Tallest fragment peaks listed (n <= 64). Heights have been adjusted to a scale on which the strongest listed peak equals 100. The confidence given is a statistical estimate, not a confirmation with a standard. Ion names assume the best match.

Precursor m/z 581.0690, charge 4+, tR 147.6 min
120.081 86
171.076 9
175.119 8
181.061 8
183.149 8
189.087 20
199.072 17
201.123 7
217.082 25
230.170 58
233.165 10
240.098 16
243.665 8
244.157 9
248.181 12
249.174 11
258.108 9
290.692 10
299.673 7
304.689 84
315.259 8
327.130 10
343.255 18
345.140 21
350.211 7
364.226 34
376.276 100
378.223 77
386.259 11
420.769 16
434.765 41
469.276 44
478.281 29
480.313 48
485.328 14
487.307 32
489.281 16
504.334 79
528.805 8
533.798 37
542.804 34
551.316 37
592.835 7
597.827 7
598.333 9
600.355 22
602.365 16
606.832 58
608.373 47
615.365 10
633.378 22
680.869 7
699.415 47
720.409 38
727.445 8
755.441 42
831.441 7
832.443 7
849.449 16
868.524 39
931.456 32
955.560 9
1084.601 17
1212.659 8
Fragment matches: 376.276: y1 +K[+229.1629], 504.334: y2 +Q, 633.378: y3 +E, 720.409: y4 +S, 849.449: y5 +E, 343.255: b1 +[+229.1629]-I, 480.313: b2 +H, 608.373: b3 +Q, 304.689: b3 2+, 755.441: b4 +F, 378.223: b4 2+, 868.524: b5 +L, 434.765: b5 2+, 955.560: b6 +S, 478.281: b6 2+, 1084.601: b7 +E, 542.804: b7 2+, 1212.659: b8 +Q, 606.832: b8 2+, 487.307: y2-NH3, 244.157: y2-NH3 2+, 615.365: y3-H2O, 831.441: y5-H2O, 469.276: b6-H2O 2+, 533.798: b7-H2O 2+, 597.827: b8-H2O 2+, 315.259: a1, 727.445: a4, 189.087: internal SE-CO, 199.072: internal SE-H2O, 201.123: internal LS, 217.082: internal SE, 240.098: internal EQ-H2O, 258.108: internal EQ, 327.130: internal SEQ-H2O, 345.140: internal SEQ, 120.081: imm F, 230.170: cleaved tag, 598.333: b8-H2O 2+ 13C, 832.443: y5-H2O 13C
Peptide candidates:
1) [+229.1629]-IHQFLSEQFLESEQK[+229.1629] (firm)
Mods: a TMT 6/10/11-plex tag on the N-terminus and a TMT 6/10/11-plex tag on K15
Formula: C100[13C]8H167N23[15N]2O31
Intensity explained: 78%
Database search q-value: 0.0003
Source protein: E3 ubiquitin-protein ligase DTX3L (DTX3L, Q8TDB6)
Residues: 184-198
Species: Homo sapiens
Neutral mass: 2320.247 Da

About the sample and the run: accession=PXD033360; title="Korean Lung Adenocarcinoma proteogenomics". Taxon: Homo sapiens. Recorded for this sample: material: lung tissue; clinical group: never-smoker lung adenocarcinoma without EGFR or ALK alteration; extract: tryptic peptides, high-pH reversed-phase fraction, global proteome; fraction: 6. Proteins were cut into peptides with trypsin. Fragment spectra were generated by HCD and measured on Q Exactive.